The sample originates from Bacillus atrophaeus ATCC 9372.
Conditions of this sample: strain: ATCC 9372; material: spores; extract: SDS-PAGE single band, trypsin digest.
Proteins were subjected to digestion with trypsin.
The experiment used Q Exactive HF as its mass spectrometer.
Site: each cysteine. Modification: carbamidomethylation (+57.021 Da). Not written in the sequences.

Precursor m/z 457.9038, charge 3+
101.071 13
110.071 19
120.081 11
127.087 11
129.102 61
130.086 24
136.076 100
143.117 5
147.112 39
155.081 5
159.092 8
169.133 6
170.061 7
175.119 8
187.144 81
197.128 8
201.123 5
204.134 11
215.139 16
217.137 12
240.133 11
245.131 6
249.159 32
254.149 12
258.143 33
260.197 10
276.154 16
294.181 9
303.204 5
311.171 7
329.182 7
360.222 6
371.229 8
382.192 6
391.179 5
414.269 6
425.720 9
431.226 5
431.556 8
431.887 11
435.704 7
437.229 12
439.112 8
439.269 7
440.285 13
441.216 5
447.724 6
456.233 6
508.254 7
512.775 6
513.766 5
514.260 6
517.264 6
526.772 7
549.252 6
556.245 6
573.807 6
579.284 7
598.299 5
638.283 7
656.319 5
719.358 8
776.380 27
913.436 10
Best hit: TLMIHGGITGDEK [secure]
Mods: none | Calculated monoisotopic mass: 1370.6864 Da | Error: +2.3 ppm | Cleavages seen: 9 of 12 | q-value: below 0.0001 | Protein's organism: Bacillus atrophaeus
What each peak is:
101.071 13 unassigned
110.071 19 Imm-H
120.081 11 unassigned
127.087 11 unassigned
129.102 61 y1-H2O
130.086 24 y1-NH3
136.076 100 unassigned
143.117 5 unassigned
147.112 39 y1
155.081 5 unassigned
159.092 8 unassigned
169.133 6 unassigned
170.061 7 unassigned
175.119 8 unassigned
187.144 81 a2
197.128 8 b2-H2O
201.123 5 unassigned
204.134 11 unassigned
215.139 16 b2
217.137 12 unassigned
240.133 11 unassigned
245.131 6 unassigned
249.159 32 unassigned
254.149 12 unassigned
258.143 33 y2-H2O
260.197 10 unassigned
276.154 16 y2
294.181 9 unassigned
303.204 5 unassigned
311.171 7 unassigned
329.182 7 int. GGIT
360.222 6 unassigned
371.229 8 unassigned
382.192 6 int. MIH
391.179 5 y3
414.269 6 unassigned
425.720 9 unassigned
431.226 5 unassigned
431.556 8 unassigned
431.887 11 unassigned
435.704 7 unassigned
437.229 12 unassigned
439.112 8 unassigned
439.269 7 unassigned
440.285 13 unassigned
441.216 5 unassigned
447.724 6 unassigned
456.233 6 unassigned
508.254 7 unassigned
512.775 6 unassigned
513.766 5 y10^2+
514.260 6 unassigned
517.264 6 unassigned
526.772 7 unassigned
549.252 6 y5
556.245 6 unassigned
573.807 6 unassigned
579.284 7 y11^2+
598.299 5 unassigned
638.283 7 unassigned
656.319 5 unassigned
719.358 8 y7
776.380 27 y8
913.436 10 y9